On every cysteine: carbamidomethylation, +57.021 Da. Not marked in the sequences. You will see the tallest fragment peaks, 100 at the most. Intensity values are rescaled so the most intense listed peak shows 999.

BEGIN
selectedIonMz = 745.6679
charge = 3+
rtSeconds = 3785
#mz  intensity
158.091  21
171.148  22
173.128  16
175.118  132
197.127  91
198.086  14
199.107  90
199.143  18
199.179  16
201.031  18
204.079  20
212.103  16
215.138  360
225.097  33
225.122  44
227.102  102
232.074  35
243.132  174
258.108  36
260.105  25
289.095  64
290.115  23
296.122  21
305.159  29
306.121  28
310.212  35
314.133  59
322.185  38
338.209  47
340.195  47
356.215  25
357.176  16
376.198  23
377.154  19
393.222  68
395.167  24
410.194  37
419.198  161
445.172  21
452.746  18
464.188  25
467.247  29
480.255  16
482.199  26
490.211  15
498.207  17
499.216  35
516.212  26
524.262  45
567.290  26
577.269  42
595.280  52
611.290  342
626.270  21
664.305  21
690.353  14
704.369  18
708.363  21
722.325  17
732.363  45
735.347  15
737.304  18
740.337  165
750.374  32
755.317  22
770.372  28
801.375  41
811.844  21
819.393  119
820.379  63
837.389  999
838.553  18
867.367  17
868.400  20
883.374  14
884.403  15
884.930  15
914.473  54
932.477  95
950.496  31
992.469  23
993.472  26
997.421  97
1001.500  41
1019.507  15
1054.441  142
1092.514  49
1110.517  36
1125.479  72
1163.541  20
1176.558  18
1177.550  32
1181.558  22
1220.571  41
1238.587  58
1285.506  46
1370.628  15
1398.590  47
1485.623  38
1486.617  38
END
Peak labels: y1-17 at 158.091 | y1 at 175.118 | int PE-28 at 199.107 | int CA-28 at 204.079 | a2 at 215.138 | int HS at 225.097 | b2-18 at 225.122 | int PE at 227.102 | int CA at 232.074 | b2 at 243.132 | int EQ at 258.108 | int CAG at 289.095 | int SMA at 290.115 | int PES-18 at 296.122 | y2-17 at 305.159 | int PES at 314.133 | y2 at 322.185 | b3-18 at 338.209 | b3 at 356.215 | y3-17 at 376.198 | int EQH-18 at 377.154 | y3 at 393.222 | int EQH at 395.167 | y7-18^2 at 410.194 | y7^2 at 419.198 | int PESM at 445.172 | b4-18 at 467.247 | int EQHS at 482.199 | y8-18^2 at 490.211 | int HSLC at 498.207 | y8^2 at 499.216 | int PESMA at 516.212 | y4 at 524.262 | y5 at 611.290 | y6-18 at 722.325 | b6-18 at 732.363 | y6 at 740.337 | b6 at 750.374 | y14^2 at 811.844 | b7-18 at 819.393 | b7-17 at 820.379 | y7 at 837.389 | y15-17^2 at 867.367 | b8-18 at 932.477 | b8 at 950.496 | y8 at 997.421 | y9 at 1054.441 | b9-18 at 1092.514 | b9 at 1110.517 | y10 at 1125.479 | b10-18 at 1163.541 | b10 at 1181.558 | b11-18 at 1220.571 | b11 at 1238.587 | y11 at 1285.506 | y13 at 1485.623 | y13 iso1 at 1486.617
Best candidate: ELIEQHSLCAGCPESMAFR, 99%
Theoretical neutral mass: 2233.9918 Da
Mass error: -4.5 ppm
Share of listed intensity explained: 80%
Cleavages seen: 15 of 18
From protein: Pyruvate:ferredoxin oxidoreductase, beta subunit (porB, A0A0K2G8G1)
Location: 44-62
Protein's organism: Nitrospira moscoviensis

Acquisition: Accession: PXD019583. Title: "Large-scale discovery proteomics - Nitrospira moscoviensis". Organism of origin: Nitrospira moscoviensis. Sample conditions: run type: fraction series; strain: M-1; genome: NZ_CP011801.1; material: cells; medium: NOB mineral salts medium with nitrite; setting: membrane bioreactor, steady state; extract: soluble protein fraction, high pH reversed-phase fractionated; fraction: high pH fraction 5. The protease used was trypsin. Instrument | Q Exactive.